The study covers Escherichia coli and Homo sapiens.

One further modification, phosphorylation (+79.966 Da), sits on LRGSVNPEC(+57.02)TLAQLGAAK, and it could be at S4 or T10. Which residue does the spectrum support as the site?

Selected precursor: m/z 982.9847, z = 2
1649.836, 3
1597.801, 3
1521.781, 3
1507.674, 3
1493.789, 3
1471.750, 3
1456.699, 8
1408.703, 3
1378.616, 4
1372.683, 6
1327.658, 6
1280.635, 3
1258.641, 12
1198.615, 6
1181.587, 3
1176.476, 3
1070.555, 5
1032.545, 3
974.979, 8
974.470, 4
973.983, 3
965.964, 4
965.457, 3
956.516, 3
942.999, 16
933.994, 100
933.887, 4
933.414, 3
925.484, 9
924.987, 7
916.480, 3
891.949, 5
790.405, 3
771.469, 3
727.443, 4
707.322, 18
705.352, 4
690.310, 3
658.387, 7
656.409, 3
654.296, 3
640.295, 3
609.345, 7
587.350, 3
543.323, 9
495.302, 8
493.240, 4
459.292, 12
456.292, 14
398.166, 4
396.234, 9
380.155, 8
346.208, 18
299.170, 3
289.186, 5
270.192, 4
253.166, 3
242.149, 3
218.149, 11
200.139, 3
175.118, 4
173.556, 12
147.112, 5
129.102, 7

Result: site S4, LRGS(+79.97)VNPEC(+57.02)TLAQLGAAK. Ion evidence (b6 at 707.322, y12 at 1258.641 and y13 at 1372.683) fits S4, not T10.

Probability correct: 99%
Annotated peaks: parent-H3PO4^2 = 933.994 | y4 = 346.208 | b6 = 707.322 | y5 = 459.292 | y12 = 1258.641 | y2 = 218.149 | b4-H3PO4 = 396.234 | b5-H3PO4 = 495.302 | parent-NH3^2 isotope = 974.979 | y7 = 658.387 | b6-H3PO4 = 609.345 | y1-H2O = 129.102 | y13 = 1372.683 | y1 = 147.112 | y3 = 289.186 | b12 = 1378.616 | parent-NH3^2 = 974.470 | b2 = 270.192 | y6 = 587.350 | y2-H2O = 200.139 | b16-H3PO4 = 1649.836 | b14-H3PO4 = 1521.781 | b12-H3PO4 = 1280.635 | int QL = 242.149 | int QLG = 299.170 | y16-H3PO4 = 1597.801 | b8 = 933.414 | y8 = 771.469 | y10 = 1032.545 | y14 = 1471.750 | b13-H3PO4 = 1408.703 | b2-NH3 = 253.166 | b10-H2O = 1176.476 | parent-H2O^2 = 973.983 | b11^2 = 654.296